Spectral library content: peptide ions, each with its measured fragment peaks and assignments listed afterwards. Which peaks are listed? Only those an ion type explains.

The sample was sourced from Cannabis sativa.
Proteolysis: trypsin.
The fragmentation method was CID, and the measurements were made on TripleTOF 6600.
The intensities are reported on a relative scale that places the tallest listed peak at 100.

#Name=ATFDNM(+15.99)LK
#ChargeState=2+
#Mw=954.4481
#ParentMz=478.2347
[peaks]
* 783.380	100 y(6)
* 636.300	55 y(5)
* 173.092	34 b(2)
* 145.096	27 a(2)
* 521.277	21 y(4)
* 120.080	20 F immonium
* 392.195	11 y(6)++
* 469.227	9 prec-H2O++
* 263.104	8 int(FD)
* 147.113	6 y(1)
* 442.717	6 y(7)++
* 260.200	5 y(2)
* 884.425	5 y(7)
* 343.237	3 y(3)-CH4SO
$$$$
Conf.: 98%

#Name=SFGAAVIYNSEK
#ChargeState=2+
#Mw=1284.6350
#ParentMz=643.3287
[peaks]
* 852.450	100 y(7)
* 753.388	90 y(6)
* 207.112	80 a(2)
* 640.291	60 y(5)
* 1051.532	60 y(10)
* 923.475	40 b(9)
* 994.512	40 y(9)
* 129.104	20 y(1)-H2O
* 363.168	20 b(4)
* 515.267	20 b(6)-H2O
* 834.446	20 y(7)-H2O
$$$$
Conf.: 99%

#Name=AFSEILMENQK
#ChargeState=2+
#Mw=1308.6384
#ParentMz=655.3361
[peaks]
* 120.082	100 F immonium
* 191.119	86 a(2)
* 649.307	67 y(5)
* 762.387	67 y(6)
* 1091.527	62 y(9)
* 875.474	52 y(7)
* 217.080	38 int(SE)
* 219.110	29 b(2)
* 372.187	19 y(3)-NH3
* 389.212	19 y(3)
* 1004.496	19 y(8)
* 129.100	14 y(1)-H2O
* 189.085	14 int(SE-CO)
* 435.185	14 b(4)
* 745.349	14 y(6)-NH3
* 986.508	14 y(8)-H2O
* 227.174	10 int(IL)
$$$$
Conf.: 95%

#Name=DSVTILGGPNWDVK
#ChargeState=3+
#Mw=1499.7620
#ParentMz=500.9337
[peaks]
* 872.429	100 y(8)
* 385.177	31 b(4)-H2O
* 246.183	22 y(2)
* 403.180	16 b(4)
* 129.104	13 y(1)-H2O
* 203.067	13 b(2)
* 379.702	13 y(6)++
* 758.394	13 y(6)
* 159.092	11 W immonium
* 985.495	11 y(9)
* 175.070	9 a(2)
* 547.287	9 y(4)
* 147.112	7 y(1)
* 284.120	7 b(3)-H2O
* 361.207	7 y(3)
* 498.263	7 b(5)-H2O
* 328.226	5 int(TIL)
* 185.059	4 b(2)-H2O
$$$$
Conf.: 99%